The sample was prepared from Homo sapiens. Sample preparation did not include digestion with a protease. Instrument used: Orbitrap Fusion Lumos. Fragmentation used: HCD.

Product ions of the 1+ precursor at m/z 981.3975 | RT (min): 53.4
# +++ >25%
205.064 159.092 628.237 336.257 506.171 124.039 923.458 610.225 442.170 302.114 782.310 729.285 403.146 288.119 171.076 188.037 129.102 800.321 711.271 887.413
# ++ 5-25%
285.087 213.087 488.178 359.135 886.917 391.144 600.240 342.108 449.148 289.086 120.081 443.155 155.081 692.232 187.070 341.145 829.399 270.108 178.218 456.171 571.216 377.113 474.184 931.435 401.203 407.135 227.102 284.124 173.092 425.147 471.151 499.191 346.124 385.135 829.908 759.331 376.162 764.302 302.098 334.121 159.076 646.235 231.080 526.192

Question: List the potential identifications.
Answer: GM(ox)WDGETAV
Estimated probability: 99%

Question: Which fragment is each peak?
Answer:
- 159.092: W immonium
- 205.064: b2
- 391.144: b3
- 401.203: y4-H2O
- 442.170: b4-CH4SO
- 499.191: b5-CH4SO
- 506.171: b4
- 628.237: b6-CH4SO
- 692.232: b6
- 729.285: b7-CH4SO
- 759.331: y7-H2O
- 800.321: b8-CH4SO

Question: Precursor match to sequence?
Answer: Against the calculated m/z of 981.3982, the error is -0.7 ppm.

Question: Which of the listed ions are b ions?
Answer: b2, b3, b4 and b6.